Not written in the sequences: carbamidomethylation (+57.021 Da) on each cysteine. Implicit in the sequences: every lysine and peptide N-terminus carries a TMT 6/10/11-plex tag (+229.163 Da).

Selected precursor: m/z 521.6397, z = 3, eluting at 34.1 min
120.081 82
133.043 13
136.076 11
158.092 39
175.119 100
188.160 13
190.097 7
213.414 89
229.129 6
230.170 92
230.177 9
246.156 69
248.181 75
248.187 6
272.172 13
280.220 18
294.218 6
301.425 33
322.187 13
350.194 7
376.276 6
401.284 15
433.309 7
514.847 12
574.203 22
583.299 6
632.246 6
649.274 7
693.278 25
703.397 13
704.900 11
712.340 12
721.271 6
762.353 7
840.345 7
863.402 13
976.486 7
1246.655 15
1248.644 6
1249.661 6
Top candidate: KITLNCEAR [high]
PTMs: only the fixed ones | Molecular formula: C61[13C]8H121N17[15N]2O19S | Monoisotopic mass: 1561.9016 Da | Intensity explained: 43% | Bond coverage: 7 of 8 | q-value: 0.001 | Residues whose order the peaks leave open: C6-E7
Fragment annotation:
133.043  imm(C(cam))
158.092  y1-NH3
175.119  y1
229.129  y2-NH3
230.170  whole tag
246.156  y2
294.218  b1++
401.284  b3++
514.847  b5++
632.246  y5-NH3
649.274  y5
762.353  y6
863.402  y7
976.486  y8

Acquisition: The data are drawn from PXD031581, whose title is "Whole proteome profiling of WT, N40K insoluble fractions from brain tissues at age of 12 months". Sample: Mus musculus. Sample details: run type: fraction series; material: hippocampus; time: 12 months of age; extract: RIPA-insoluble fraction (8 M urea, 2% SDS); tmt mix: wild type and N40K transgenic; fraction: 25. Digestion of the proteins employed trypsin. Fragmentation was carried out by HCD, with Q Exactive HF as the instrument.